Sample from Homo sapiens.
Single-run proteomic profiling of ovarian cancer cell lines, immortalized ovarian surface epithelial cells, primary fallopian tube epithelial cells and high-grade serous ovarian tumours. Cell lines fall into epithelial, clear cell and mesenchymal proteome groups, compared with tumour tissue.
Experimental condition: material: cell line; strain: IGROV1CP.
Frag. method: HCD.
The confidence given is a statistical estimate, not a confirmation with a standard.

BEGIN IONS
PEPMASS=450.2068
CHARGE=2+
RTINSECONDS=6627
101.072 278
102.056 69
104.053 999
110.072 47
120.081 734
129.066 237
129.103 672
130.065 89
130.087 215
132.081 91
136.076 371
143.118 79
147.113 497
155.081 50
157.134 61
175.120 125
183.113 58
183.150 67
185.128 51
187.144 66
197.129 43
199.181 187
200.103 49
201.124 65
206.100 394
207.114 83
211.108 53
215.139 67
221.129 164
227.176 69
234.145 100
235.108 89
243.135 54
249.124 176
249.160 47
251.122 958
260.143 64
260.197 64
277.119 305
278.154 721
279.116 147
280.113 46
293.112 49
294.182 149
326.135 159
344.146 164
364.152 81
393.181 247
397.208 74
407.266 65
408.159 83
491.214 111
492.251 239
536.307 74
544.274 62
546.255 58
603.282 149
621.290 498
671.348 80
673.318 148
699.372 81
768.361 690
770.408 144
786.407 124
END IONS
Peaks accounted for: no assignments
Match: not identified
Observed mass: 898.399 Da